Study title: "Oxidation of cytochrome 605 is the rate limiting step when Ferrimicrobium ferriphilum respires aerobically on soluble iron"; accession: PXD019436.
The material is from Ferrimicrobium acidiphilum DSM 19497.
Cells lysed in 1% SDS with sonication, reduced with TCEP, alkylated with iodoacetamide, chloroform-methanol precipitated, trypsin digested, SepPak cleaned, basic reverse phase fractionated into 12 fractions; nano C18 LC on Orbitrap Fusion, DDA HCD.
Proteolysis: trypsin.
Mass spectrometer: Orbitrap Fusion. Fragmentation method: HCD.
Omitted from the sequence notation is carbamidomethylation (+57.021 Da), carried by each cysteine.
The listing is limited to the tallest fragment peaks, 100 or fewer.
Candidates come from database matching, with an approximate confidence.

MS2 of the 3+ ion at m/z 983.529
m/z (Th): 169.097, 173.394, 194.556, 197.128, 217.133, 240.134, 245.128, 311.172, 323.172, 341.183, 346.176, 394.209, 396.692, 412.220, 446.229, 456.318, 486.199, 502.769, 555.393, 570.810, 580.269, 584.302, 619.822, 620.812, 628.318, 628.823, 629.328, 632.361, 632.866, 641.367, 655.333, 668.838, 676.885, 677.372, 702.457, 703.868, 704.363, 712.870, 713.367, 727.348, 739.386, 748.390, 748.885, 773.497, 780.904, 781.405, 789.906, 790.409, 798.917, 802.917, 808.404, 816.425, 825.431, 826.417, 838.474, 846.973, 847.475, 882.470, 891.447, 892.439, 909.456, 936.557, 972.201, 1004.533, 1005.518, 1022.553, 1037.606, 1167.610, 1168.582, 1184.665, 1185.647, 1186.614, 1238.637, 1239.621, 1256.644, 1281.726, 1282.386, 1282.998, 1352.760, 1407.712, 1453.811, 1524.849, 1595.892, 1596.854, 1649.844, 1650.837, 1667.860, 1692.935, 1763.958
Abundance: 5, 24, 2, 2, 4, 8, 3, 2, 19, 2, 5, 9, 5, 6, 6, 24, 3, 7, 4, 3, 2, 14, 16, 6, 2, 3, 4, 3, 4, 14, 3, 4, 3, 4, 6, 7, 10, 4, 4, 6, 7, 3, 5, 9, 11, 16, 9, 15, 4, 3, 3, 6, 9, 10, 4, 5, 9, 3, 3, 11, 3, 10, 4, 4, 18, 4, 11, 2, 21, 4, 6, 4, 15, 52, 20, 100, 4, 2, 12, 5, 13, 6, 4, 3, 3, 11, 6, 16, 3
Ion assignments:
456.318,y(4)
555.393,y(5)
702.457,y(6)
773.497,y(7)
936.557,y(8)
1037.606,y(9)
1184.665,y(10)
1281.726,y(11)
641.367,y(11)++
1352.760,y(12)
676.885,y(12)++
1453.811,y(13)
1524.849,y(14)
1595.892,y(15)
1692.935,y(16)
846.973,y(16)++
909.456,b(9)
1022.553,b(10)
1256.644,b(12)
628.823,b(12)++
712.870,b(14)++
748.390,b(15)++
798.917,b(16)++
1667.860,b(17)
632.361,y(11)-H2O++
486.199,b(5)-NH3
396.692,b(8)-H2O++
891.447,b(9)-H2O
892.439,b(9)-NH3
446.229,b(9)-H2O++
1004.533,b(10)-H2O
1005.518,b(10)-NH3
502.769,b(10)-H2O++
1168.582,b(11)-NH3
584.302,b(11)-H2O++
1238.637,b(12)-H2O
1239.621,b(12)-NH3
619.822,b(12)-H2O++
668.838,b(13)-NH3++
1407.712,b(14)-NH3
703.868,b(14)-H2O++
704.363,b(14)-NH3++
739.386,b(15)-H2O++
789.906,b(16)-H2O++
1649.844,b(17)-H2O
1650.837,b(17)-NH3
825.431,b(17)-H2O++
169.097,internal AP
197.128,internal VP
217.133,internal PF-CO
240.134,internal APA
245.128,internal PF
311.172,internal APAA
341.183,internal PAAT
346.176,internal PFT
412.220,internal PAATA
727.348,internal PFTYAF
629.328,b(12)++ isotope
632.866,y(11)-H2O++ isotope
713.367,b(14)++ isotope
790.409,b(16)-H2O++ isotope
847.475,y(16)++ isotope
Leading candidate: QPGGYVAHVLYAPAATAPFTYAFVPVIK [confident, 99%]
Explained intensity: 79%
Backbone bonds with an ion: 15 of 27
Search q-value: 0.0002
Source protein: Glycosyltransferase RgtA/B/C/D-like domain-containing protein (FEAC_29130, A0A0D8FQC8)
Species: Ferrimicrobium acidiphilum